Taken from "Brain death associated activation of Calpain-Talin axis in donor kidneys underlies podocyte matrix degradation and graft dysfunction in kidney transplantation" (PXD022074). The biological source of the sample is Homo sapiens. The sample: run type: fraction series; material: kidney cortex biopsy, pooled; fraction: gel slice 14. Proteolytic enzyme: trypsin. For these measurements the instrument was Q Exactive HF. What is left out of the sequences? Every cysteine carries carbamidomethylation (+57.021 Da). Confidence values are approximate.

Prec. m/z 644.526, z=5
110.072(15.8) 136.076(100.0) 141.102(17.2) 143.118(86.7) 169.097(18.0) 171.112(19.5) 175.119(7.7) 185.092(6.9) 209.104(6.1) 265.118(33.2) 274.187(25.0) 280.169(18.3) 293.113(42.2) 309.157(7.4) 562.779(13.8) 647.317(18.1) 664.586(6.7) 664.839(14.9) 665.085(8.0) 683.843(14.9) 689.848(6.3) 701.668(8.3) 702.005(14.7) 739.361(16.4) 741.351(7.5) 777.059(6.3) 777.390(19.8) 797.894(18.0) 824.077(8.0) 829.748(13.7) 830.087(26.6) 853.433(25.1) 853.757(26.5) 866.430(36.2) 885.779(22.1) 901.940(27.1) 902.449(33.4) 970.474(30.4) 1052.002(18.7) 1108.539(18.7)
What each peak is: 110.072 imm. H, 136.076 imm. Y, 141.102 internal PA-CO, 143.118 a2+, 169.097 internal PA, 171.112 b2+, 175.119 y1+, 209.104 internal HA, 265.118 internal YE-CO, 274.187 y2+, 280.169 y4++, 293.113 internal YE, 562.779 y9++, 647.317 y16+++, 683.843 y11++, 701.668 y17+++, 702.005 y17+++ 13C, 739.361 y18+++, 741.351 y12++, 777.059 y19+++, 797.894 y13++, 829.748 y21+++, 830.087 y21+++ 13C, 853.433 y22+++, 866.430 y14++, 885.779 y23+++, 901.940 y15++, 902.449 y15++ 13C, 970.474 y16++, 1052.002 y17++, 1108.539 y18++
Proposed peptide: GIYETPAGTILYHAHLDIEAFTMDREVR (near certain)
PTMs: none; Monoisotopic mass: 3217.5866 Da; Share of listed intensity explained: 88%; Cleavages seen: 17 of 27; Protein's organism: Homo sapiens; Observed mass: 3217.594 Da